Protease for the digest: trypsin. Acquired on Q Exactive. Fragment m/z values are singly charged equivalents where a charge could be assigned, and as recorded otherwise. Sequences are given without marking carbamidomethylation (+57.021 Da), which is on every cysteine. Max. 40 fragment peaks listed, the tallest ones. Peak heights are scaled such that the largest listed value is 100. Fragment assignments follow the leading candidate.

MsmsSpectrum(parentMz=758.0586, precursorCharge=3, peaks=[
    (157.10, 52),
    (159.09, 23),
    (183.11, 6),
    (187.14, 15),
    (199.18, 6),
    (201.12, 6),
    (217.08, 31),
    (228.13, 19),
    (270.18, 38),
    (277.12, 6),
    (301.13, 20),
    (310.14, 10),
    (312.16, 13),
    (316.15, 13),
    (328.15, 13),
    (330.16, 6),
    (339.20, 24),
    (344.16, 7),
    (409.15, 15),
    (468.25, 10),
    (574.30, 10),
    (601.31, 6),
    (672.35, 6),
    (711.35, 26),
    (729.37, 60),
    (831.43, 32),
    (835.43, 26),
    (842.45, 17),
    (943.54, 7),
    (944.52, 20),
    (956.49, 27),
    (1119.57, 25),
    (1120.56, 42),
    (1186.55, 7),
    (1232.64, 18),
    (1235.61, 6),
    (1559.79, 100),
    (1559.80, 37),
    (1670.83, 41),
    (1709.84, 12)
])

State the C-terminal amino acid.
Lysine, symbol K.

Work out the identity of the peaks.
* 601.31 = y5
* 672.35 = y6 +A
* 729.37 = y7 +G
* 842.45 = y8 +L
* 956.49 = y9 +N
* 1119.57 = y10 +Y
* 1232.64 = y11 +I
* 1559.79 = y14 +PTE
* 157.10 = b1 +[Carbamyl]-I
* 270.18 = b2 +I
* 1670.83 = y15-NH3
* 835.43 = y15-H2O²⁺
* 339.20 = b3-H2O
* 468.25 = b4-H2O
* 183.11 = internal IS-H2O
* 201.12 = internal IS
* 217.08 = internal SE
* 228.13 = internal VQ
* 310.14 = internal PTE-H2O
* 312.16 = internal ISE-H2O
* 316.15 = internal SEV
* 328.15 = internal PTE
* 330.16 = internal ISE

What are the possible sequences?
[Carbamyl]-IISEVQPTEIYNLGAMSHVK (prob. 90%)

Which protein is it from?
GDP-mannose 4,6-dehydratase (NEMVEDRAFT_v1g248392, A7T0R9), residues 82 to 101.

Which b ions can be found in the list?
b1 and b2.